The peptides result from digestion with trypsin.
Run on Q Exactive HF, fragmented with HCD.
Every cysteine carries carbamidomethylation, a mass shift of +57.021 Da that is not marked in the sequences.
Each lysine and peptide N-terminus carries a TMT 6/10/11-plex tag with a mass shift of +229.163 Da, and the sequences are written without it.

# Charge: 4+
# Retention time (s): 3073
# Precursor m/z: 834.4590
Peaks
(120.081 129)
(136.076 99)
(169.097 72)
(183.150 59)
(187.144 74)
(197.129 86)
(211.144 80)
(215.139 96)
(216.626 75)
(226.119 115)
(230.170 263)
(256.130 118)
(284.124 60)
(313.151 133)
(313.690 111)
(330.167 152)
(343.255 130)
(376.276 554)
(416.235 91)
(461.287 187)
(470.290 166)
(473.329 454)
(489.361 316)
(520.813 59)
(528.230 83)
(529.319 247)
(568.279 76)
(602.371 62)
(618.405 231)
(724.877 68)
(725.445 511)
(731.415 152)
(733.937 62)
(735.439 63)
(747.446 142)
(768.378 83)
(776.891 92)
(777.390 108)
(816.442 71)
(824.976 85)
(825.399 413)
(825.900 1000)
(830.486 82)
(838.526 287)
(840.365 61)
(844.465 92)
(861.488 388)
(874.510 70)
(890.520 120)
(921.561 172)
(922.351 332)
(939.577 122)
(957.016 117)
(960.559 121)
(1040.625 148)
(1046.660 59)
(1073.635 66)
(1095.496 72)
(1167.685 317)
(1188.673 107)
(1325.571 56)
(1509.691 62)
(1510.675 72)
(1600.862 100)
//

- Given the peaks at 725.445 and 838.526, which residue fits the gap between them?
  The distance between the peaks is 113.081, which fits the residue mass of leucine or isoleucine (L/I), 113.084.

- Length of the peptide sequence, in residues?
  27 residues in total.

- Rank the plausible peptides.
  ADLPVITIDPASPQSPESVDLVNEELK (confidence 99%)

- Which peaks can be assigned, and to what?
  376.276 (y1) | 489.361 (y2) | 618.405 (y3) | 747.446 (y4) | 861.488 (y5) | 960.559 (y6) | 1073.635 (y7) | 1188.673 (y8) | 1600.862 (y12) | 957.016 (y15 2+) | 416.235 (b2) | 529.319 (b3) | 725.445 (b5) | 838.526 (b6) | 939.577 (b7) | 1167.685 (b9) | 921.561 (b7-H2O) | 256.130 (internal PAS) | 284.124 (internal DPA) | 313.151 (internal SPQ) | 330.167 (internal TID) | 528.230 (internal PESVD) | 230.170 (tag ion)